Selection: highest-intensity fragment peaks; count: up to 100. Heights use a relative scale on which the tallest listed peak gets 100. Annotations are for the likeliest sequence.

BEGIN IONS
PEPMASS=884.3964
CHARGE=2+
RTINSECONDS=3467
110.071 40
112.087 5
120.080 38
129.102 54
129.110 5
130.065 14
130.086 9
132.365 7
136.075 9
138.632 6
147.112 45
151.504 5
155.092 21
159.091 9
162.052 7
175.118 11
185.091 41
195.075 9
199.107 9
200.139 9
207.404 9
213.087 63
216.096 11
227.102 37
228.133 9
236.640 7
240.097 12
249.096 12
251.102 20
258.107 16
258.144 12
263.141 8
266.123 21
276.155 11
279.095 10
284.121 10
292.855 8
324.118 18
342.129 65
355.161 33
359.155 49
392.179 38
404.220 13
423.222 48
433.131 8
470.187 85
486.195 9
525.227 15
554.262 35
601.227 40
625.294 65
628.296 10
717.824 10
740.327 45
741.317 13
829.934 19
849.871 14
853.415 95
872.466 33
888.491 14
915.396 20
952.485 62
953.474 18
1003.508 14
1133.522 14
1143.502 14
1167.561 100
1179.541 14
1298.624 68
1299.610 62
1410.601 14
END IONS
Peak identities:
ion	m/z
y1+	147.112
y2+	276.155
y3+	423.222
y4+	554.262
y5+	625.294
y6+	740.327
y7+	853.415
y8+	952.485
y10+	1167.561
y11+	1298.624
b2+	213.087
b3+	342.129
b4+	470.187
b5+	601.227
b8+	915.396
b10+	1143.502
y1-H2O+	129.102
y1-NH3+	130.086
y2-H2O+	258.144
b2-H2O+	195.075
b3-H2O+	324.118
a2+	185.091
int PE-CO	199.107
int QV-CO	200.139
int SQ	216.096
int PE	227.102
int QV	228.133
int EQ-H2O	240.097
int EQ	258.107
int PEQ	355.161
imm. F	120.080
ID: DPEQMSQVLDAMFEK, 99%
Modifications: none
Share of listed intensity explained: 65%
Neutral mass: 1766.778 Da
Stretches of unproven order: D1-P2, S6-Q7

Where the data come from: Source organism: Homo sapiens. Fragmentation: HCD.